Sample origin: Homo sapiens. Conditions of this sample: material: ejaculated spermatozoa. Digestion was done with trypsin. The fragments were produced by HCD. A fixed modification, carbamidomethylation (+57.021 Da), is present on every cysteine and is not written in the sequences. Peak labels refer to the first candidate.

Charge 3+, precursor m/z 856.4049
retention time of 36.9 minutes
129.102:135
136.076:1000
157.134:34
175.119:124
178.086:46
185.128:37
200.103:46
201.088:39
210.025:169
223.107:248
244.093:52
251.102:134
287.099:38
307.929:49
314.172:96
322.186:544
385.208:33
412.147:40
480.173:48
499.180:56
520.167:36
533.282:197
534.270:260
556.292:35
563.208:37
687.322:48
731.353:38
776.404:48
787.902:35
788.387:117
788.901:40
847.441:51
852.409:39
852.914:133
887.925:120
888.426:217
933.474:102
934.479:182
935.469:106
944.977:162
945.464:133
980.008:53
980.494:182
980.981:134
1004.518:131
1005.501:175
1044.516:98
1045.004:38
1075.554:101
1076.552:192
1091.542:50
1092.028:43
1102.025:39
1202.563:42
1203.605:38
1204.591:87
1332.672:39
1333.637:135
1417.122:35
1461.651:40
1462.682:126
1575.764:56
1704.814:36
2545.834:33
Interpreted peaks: 175.119 y1; 322.186 y2; 534.270 y4; 776.404 y6; 847.441 y7; 934.479 y8; 1005.501 y9; 1076.552 y10; 1204.591 y11; 1333.637 y12; 1462.682 y13; 1575.764 y14; 788.387 y14(2+); 1704.814 y15; 852.914 y15(2+); 888.426 y16(2+); 944.977 y17(2+); 980.494 y18(2+); 1044.516 y20(2+); 1102.025 y21(2+); 1202.563 y23(2+); 251.102 b2; 480.173 b4; 520.167 b5-NH3; 223.107 a2; 157.134 internal-AL-CO; 185.128 internal-AL; 200.103 internal-QA; 201.088 internal-AE; 244.093 internal-DGA; 287.099 internal-NDG; 314.172 internal-LAE; 385.208 internal-ALAE; 136.076 Imm-Y
Interpretation: YSNDGAALAELEEQAASANKPN[Deamidated]FR - strong, 95%; or YSNDGAALAELEEQAASAN[Deamidated]KPNFR - very weak, 5%
The fragments leave the site open.
Modifications: deamidation on N22
Elemental formula: C109H167N31O41
Explained intensity: 69%
From protein: A-kinase anchor protein 4 (AKAP4, Q5JQC9)
Organism: Homo sapiens